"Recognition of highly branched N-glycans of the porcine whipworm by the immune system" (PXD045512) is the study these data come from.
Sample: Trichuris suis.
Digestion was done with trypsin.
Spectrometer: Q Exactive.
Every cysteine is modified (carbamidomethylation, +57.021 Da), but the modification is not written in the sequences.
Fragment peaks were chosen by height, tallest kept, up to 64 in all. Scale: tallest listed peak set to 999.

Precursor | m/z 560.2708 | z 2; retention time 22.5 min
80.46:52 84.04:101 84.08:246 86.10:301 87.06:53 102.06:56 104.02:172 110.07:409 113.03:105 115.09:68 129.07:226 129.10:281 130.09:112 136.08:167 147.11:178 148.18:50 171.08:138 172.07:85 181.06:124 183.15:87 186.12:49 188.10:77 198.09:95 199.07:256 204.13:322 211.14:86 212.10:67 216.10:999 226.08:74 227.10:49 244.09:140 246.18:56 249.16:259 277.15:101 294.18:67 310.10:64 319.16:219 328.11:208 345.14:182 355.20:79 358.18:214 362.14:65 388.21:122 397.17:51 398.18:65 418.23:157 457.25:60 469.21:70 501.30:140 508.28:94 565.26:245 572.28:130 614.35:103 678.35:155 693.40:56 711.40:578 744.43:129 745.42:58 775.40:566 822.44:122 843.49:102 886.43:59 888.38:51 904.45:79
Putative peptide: TNEPIM(+15.99)VDGK
Estimated probability: 99%
Modifications: oxidation on M6; Molecular formula: C46H78N12O18S; Precursor mass error: -0.6 ppm; Explained intensity: 67%; Bonds covered: 8 of 9; Organism: Trichuris suis; Precursor neutral mass: 1118.527 Da
Fragment ions:
80.46 52 unassigned
84.04 101 imm(E-H2O)
84.08 246 imm(K-NH3)
86.10 301 imm(L/I)
87.06 53 imm(N)
102.06 56 imm(E)
104.02 172 unassigned
110.07 409 unassigned
113.03 105 unassigned
115.09 68 unassigned
129.07 226 unassigned
129.10 281 y1-H2O
130.09 112 y1-NH3
136.08 167 unassigned
147.11 178 y1
148.18 50 unassigned
171.08 138 unassigned
172.07 85 unassigned
181.06 124 unassigned
183.15 87 internal-PI-CO
186.12 49 y2-H2O
188.10 77 a2
198.09 95 b2-H2O
199.07 256 b2-NH3
204.13 322 y2
211.14 86 internal-PI
212.10 67 unassigned
216.10 999 b2
226.08 74 internal-NE-H2O
227.10 49 internal-EP
244.09 140 internal-NE
246.18 56 unassigned
249.16 259 unassigned
277.15 101 unassigned
294.18 67 unassigned
310.10 64 unassigned
319.16 219 y3
328.11 208 b3-NH3
345.14 182 b3
355.20 79 unassigned
358.18 214 internal-PIM(+15.99)
362.14 65 unassigned
388.21 122 y7++
397.17 51 unassigned
398.18 65 unassigned
418.23 157 y4
457.25 60 internal-PIM(+15.99)V
469.21 70 unassigned
501.30 140 unassigned
508.28 94 unassigned
565.26 245 y5
572.28 130 internal-PIM(+15.99)VD
614.35 103 y6-CH4SO
678.35 155 y6
693.40 56 unassigned
711.40 578 y7-CH4SO
744.43 129 unassigned
745.42 58 unassigned
775.40 566 y7
822.44 122 unassigned
843.49 102 unassigned
886.43 59 y8-H2O
888.38 51 unassigned
904.45 79 y8